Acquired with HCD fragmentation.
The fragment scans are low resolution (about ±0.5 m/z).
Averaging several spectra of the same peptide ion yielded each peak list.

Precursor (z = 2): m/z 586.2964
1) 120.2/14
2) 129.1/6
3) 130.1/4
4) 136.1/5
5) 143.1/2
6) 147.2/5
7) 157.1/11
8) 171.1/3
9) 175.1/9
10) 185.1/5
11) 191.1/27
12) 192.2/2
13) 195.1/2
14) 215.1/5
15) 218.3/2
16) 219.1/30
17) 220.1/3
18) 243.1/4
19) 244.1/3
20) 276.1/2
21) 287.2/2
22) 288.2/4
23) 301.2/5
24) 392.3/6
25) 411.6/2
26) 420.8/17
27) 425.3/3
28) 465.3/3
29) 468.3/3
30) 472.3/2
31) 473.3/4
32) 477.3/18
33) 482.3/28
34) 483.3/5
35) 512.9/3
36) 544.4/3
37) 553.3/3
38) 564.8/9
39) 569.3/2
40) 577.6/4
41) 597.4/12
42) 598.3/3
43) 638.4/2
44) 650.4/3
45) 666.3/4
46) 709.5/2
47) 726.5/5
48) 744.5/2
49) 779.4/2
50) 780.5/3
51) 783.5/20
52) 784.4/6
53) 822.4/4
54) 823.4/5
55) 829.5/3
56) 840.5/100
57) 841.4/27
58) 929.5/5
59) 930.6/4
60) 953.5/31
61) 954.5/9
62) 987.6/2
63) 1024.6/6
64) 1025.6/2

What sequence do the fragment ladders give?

For the precursor at m/z 586.2964 in charge state 2+, the neutral mass is 1170.578 Da.

Here is the y series, read from the C-terminus and starting from water plus a proton (19.018):
y1 175.1: +156.1 = R
y2 288.2: +113.1 = L/I
y3 425.3: +137.1 = H
y4 482.3: +57.0 = G
y5 597.4: +115.1 = D
y6 726.5: +129.1 = E
y7 783.5: +57.0 = G
y8 840.5: +57.0 = G
y9 953.5: +113.0 = L/I
y10 1024.6: +71.1 = A
Gap from the last y ion to MH+: 147.0 = F

Peptide: FAIGGEDGHLR | calculated mass: 1170.578 Da. The mass differences alone cannot distinguish L from I.

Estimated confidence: very strong, 99%
What each peak is: y1-H2O (157.1), y1 (175.1), a2 (191.1), b2 (219.1), y2 (288.2), y7++ (392.3), y8++ (420.8), y3 (425.3), y4-NH3 (465.3), y9++ (477.3), y4 (482.3), y4 isotope (483.3), y10++ (512.9), y5 (597.4), y5 isotope (598.3), y6 (726.5), y7 (783.5), y7 isotope (784.4), y8-H2O (822.4), y8-NH3 (823.4), y8 (840.5), y8 isotope (841.4), y9 (953.5), y9 isotope (954.5), y10 (1024.6), y10 isotope (1025.6)